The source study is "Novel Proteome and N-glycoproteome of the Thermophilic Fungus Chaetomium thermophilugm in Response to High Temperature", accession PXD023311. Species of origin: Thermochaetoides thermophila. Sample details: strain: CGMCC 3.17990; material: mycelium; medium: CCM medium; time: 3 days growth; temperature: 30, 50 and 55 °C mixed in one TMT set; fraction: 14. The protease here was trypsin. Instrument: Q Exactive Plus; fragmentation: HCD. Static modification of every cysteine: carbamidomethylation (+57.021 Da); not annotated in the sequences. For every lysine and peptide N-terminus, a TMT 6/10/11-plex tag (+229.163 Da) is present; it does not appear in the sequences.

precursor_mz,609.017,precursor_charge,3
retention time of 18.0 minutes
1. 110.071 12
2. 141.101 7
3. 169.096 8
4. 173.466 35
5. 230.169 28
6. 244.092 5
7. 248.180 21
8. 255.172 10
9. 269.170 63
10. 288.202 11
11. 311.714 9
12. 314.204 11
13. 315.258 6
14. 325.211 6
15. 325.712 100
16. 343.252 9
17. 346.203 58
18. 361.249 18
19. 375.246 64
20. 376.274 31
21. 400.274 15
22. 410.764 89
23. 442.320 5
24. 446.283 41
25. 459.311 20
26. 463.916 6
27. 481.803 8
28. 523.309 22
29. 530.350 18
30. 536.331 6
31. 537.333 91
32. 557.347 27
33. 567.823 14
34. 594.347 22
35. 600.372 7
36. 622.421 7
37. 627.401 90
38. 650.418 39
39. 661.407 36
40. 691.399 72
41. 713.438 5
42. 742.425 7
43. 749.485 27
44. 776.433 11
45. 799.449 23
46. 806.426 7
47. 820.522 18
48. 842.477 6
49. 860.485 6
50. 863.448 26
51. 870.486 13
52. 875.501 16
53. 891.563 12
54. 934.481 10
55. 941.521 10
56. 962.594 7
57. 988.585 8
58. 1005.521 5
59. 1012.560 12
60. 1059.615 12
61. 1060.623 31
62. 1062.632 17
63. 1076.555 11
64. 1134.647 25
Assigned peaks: 376.274 -> y1 +K, 523.309 -> y2 +M(ox), 594.347 -> y3 +A, 691.399 -> y4 +P, 346.203 -> y4 2+, 806.426 -> y5 +D, 863.448 -> y6 +G, 934.481 -> y7 +A, 1005.521 -> y8 +A, 1076.555 -> y9 +A, 400.274 -> b2 +GL, 537.333 -> b3 +H, 269.170 -> b3 2+, 650.418 -> b4 +L, 325.712 -> b4 2+, 749.485 -> b5 +V, 375.246 -> b5 2+, 820.522 -> b6 +A, 410.764 -> b6 2+, 891.563 -> b7 +A, 446.283 -> b7 2+, 962.594 -> b8 +A, 481.803 -> b8 2+, 1134.647 -> b10 +GD, 567.823 -> b10 2+, 459.311 -> y2-CH4SO, 530.350 -> y3-CH4SO, 627.401 -> y4-CH4SO, 314.204 -> y4-CH4SO 2+, 742.425 -> y5-CH4SO, 799.449 -> y6-CH4SO, 870.486 -> y7-CH4SO, 941.521 -> y8-CH4SO, 1012.560 -> y9-CH4SO, 622.421 -> a4, 141.101 -> PA-CO internal, 169.096 -> PA internal, 244.092 -> AGD internal, 110.071 -> H immonium, 230.169 -> whole tag
Ranked matches:
- GLHLVAAAGDPAM(ox)K (prob. 0.99)
Chemical formula: C75[13C]8H139N19[15N]2O22S
Monoisotopic mass: 1824.0333 Da
Explained intensity: 78%
Cleavages seen: 12 of 13
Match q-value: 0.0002
Source protein: homogentisate 1,2-dioxygenase (CTHT_0044520, G0S946)
Protein's organism: Chaetomium thermophilum
Probable second peptide in the scan: LVDGVEK, 2+, precursor 609.38. Ions: 442.320 -> b2, 557.347 -> b3, 661.407 -> y4, 713.438 -> b5, 776.433 -> y5, 842.477 -> b6, 875.501 -> y6